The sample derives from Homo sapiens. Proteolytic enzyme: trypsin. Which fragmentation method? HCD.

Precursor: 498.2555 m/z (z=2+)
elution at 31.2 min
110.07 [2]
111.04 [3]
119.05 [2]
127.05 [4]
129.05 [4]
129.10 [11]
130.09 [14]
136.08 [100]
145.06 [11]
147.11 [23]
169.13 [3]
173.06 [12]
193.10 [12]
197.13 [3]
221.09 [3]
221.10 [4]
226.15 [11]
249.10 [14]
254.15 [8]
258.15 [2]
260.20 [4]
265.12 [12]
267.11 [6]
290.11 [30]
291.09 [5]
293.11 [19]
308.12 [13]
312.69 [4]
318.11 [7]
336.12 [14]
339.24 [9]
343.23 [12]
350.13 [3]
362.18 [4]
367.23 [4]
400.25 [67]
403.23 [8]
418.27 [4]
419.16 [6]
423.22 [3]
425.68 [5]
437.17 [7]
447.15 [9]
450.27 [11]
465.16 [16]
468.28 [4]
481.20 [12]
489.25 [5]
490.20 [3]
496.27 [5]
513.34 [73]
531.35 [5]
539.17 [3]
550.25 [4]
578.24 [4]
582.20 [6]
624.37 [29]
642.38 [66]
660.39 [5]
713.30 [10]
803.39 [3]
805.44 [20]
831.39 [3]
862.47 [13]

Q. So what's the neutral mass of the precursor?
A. Mass (neutral) 994.496 Da, computed as (m/z − 1.00728) × 2.

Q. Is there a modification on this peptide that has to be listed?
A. Yes. Modification entry: deamidation on N1.

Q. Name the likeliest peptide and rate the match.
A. N[Deamidated]GYEIGTIK
Reliability: 0.99

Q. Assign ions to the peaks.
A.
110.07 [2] ?
111.04 [3] ?
119.05 [2] ?
127.05 [4] ?
129.05 [4] ?
129.10 [11] y1-18
130.09 [14] y1-17
136.08 [100] Imm-Y
145.06 [11] a2
147.11 [23] y1
169.13 [3] ?
173.06 [12] b2
193.10 [12] int. GY-28
197.13 [3] ?
221.09 [3] int. GY
221.10 [4] ?
226.15 [11] ?
249.10 [14] ?
254.15 [8] ?
258.15 [2] ?
260.20 [4] y2
265.12 [12] int. YE-28
267.11 [6] ?
290.11 [30] ?
291.09 [5] ?
293.11 [19] int. YE
308.12 [13] a3
312.69 [4] ?
318.11 [7] b3-18
336.12 [14] b3
339.24 [9] ?
343.23 [12] y3-18
350.13 [3] int. GYE
362.18 [4] ?
367.23 [4] ?
400.25 [67] y4-18
403.23 [8] y7-18^2
418.27 [4] y4
419.16 [6] ?
423.22 [3] ?
425.68 [5] ?
437.17 [7] a4
447.15 [9] b4-18
450.27 [11] ?
465.16 [16] b4
468.28 [4] ?
481.20 [12] ?
489.25 [5] p-18^2
490.20 [3] ?
496.27 [5] ?
513.34 [73] y5-18
531.35 [5] y5
539.17 [3] ?
550.25 [4] a5
578.24 [4] b5
582.20 [6] ?
624.37 [29] ?
642.38 [66] y6-18
660.39 [5] y6
713.30 [10] ?
803.39 [3] ?
805.44 [20] y7-18
831.39 [3] b8-18
862.47 [13] y8-18